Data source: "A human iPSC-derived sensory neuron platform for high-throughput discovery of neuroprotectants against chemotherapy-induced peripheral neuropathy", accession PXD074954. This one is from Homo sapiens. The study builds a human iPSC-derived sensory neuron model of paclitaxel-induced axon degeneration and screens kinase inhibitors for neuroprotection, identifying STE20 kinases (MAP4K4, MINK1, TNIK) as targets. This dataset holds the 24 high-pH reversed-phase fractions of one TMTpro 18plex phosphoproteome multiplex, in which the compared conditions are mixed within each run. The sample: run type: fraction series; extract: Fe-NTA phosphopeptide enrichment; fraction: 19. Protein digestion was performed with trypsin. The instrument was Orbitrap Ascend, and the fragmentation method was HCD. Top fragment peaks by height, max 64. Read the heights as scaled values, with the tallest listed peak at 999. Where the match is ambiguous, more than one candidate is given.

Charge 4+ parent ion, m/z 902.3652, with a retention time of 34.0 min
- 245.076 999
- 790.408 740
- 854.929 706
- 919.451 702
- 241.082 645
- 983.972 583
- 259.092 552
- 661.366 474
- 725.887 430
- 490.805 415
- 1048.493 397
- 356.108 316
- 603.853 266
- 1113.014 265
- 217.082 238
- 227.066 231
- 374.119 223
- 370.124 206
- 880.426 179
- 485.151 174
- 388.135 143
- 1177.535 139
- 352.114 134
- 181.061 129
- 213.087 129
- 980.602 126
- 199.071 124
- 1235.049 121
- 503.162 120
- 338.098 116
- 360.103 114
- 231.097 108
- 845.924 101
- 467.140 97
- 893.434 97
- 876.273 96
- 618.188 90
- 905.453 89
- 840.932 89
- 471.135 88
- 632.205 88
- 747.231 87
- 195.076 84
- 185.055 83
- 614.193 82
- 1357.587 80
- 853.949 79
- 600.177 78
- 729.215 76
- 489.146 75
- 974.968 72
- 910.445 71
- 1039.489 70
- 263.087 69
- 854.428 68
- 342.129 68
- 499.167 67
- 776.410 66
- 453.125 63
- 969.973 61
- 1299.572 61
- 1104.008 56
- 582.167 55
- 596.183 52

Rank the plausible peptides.
[+304.2071]-K[+304.2071]NEPEDEEEEEEEEDEDEEEEDED
P(correct): 99%

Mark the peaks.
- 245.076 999 y(2)-H2O
- 790.408 740 b(8)²⁺
- 854.929 706 b(9)²⁺
- 919.451 702 b(10)²⁺
- 241.082 645 internal EE-H2O
- 983.972 583 b(11)²⁺
- 259.092 552 internal EE
- 661.366 474 b(6)²⁺
- 725.887 430 b(7)²⁺
- 490.805 415 b(3)²⁺
- 1048.493 397 b(12)²⁺
- 356.108 316 internal EDE-H2O
- 603.853 266 b(5)²⁺
- 1113.014 265 b(13)²⁺
- 217.082 238 unknown
- 227.066 231 unknown
- 374.119 223 internal EDE
- 370.124 206 internal EEE-H2O
- 880.426 179 unknown
- 485.151 174 unknown
- 388.135 143 internal EEE
- 1177.535 139 b(14)²⁺
- 352.114 134 unknown
- 181.061 129 unknown
- 213.087 129 unknown
- 980.602 126 b(3)
- 199.071 124 unknown
- 1235.049 121 b(15)²⁺
- 503.162 120 internal EDEE
- 338.098 116 unknown
- 360.103 114 y(3)-H2O
- 231.097 108 internal EE-CO
- 845.924 101 b(9)-H2O²⁺
- 467.140 97 unknown
- 893.434 97 unknown
- 876.273 96 y(7)-H2O
- 618.188 90 y(5)-H2O
- 905.453 89 unknown
- 840.932 89 unknown
- 471.135 88 unknown
- 632.205 88 unknown
- 747.231 87 y(6)-H2O
- 195.076 84 unknown
- 185.055 83 unknown
- 614.193 82 unknown
- 1357.587 80 unknown
- 853.949 79 unknown
- 600.177 78 unknown
- 729.215 76 unknown
- 489.146 75 y(4)-H2O
- 974.968 72 b(11)-H2O²⁺
- 910.445 71 b(10)-H2O²⁺
- 1039.489 70 b(12)-H2O²⁺
- 263.087 69 y(2)
- 854.428 68 unknown
- 342.129 68 internal PED
- 499.167 67 unknown
- 776.410 66 unknown
- 453.125 63 unknown
- 969.973 61 unknown
- 1299.572 61 b(16)²⁺
- 1104.008 56 b(13)-H2O²⁺
- 582.167 55 unknown
- 596.183 52 unknown

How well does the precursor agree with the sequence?
The theoretical m/z is 902.3652, which gives an error of 0.0 ppm.

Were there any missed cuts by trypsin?
Number missed: 1, directly after K1.

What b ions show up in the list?
b3, b5, b6, b7, b8, b9, b10, b11, b12, b13, b14, b15 and b16.